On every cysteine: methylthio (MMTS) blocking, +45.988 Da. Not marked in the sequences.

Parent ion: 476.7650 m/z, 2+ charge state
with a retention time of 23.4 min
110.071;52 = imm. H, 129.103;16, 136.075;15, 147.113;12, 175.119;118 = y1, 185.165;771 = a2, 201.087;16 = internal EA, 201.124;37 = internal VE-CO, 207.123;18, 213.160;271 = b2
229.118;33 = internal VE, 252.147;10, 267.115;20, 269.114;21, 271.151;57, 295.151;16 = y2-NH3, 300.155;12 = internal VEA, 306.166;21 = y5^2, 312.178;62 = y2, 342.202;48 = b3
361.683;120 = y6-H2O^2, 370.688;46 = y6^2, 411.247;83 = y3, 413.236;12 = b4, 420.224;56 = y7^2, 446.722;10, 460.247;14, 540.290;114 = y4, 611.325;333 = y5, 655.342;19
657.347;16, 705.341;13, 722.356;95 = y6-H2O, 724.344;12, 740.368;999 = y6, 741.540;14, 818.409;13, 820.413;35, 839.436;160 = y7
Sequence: LVEAEVHR
Confidence: high, 99%
Other possibilities: none
Calculated monoisotopic mass: 951.5138 Da | Precursor error: +1.7 ppm | Share of listed intensity explained: 92% | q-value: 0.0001 | Source protein: 5'-AMP-activated protein kinase subunit gamma-1 (Prkag1, P80385) | Position in protein: 291-298 | Taxon: Rattus norvegicus | Observed mass: 951.515 Da

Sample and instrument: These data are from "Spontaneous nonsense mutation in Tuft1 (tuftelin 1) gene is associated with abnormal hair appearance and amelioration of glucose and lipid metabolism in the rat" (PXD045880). Sample origin: Rattus norvegicus. Conditions of this sample: strain: BXH6 recombinant inbred; material: liver; genotype: Tuft1 nonsense mutant. The proteins were cleaved with trypsin. Peptides were fragmented with HCD and the spectra were recorded on Orbitrap Exploris 480.